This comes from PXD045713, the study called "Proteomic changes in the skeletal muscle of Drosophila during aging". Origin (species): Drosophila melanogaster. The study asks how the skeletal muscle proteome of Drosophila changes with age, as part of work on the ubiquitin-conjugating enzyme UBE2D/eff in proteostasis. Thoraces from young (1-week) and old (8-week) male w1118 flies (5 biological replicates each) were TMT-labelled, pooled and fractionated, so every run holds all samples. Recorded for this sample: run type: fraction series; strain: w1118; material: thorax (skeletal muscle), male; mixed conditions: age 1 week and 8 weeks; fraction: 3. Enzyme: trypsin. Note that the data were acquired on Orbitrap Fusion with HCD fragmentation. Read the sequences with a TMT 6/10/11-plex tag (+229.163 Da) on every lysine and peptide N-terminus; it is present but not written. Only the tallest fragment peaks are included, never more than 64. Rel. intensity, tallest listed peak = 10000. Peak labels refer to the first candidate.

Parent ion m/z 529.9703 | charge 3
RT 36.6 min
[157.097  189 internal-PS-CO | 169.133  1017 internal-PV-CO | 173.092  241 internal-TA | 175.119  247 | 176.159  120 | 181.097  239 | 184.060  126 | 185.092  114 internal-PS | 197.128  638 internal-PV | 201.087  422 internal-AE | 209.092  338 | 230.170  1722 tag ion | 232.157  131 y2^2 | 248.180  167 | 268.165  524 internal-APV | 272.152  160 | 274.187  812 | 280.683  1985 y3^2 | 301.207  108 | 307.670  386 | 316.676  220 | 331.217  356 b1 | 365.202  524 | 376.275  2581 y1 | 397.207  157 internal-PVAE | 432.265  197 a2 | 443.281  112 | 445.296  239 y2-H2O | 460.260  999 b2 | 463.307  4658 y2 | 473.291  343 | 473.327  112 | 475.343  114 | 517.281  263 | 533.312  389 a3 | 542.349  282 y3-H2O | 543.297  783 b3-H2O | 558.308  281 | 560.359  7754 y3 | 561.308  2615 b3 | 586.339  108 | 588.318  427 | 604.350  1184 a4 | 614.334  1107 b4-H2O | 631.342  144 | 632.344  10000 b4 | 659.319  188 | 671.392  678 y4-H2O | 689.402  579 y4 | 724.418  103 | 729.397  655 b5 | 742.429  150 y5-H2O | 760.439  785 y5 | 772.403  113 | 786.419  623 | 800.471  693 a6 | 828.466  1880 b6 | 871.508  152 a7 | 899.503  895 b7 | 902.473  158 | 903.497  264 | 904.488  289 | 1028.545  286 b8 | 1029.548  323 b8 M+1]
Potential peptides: {"TETAPVAEPSK": 0.99}
Formula: C64[13C]8H120N14[15N]2O23; Monoisotopic mass: 1586.8921 Da; Explained intensity: 87%; Cleavages seen: 10 of 10; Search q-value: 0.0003; Source protein: Signal recognition particle subunit SRP68 (Srp68, Q9VSS2); Location: 17-27; Protein's organism: Drosophila melanogaster; Measured neutral mass: 1586.889 Da; Stretches of unproven order: none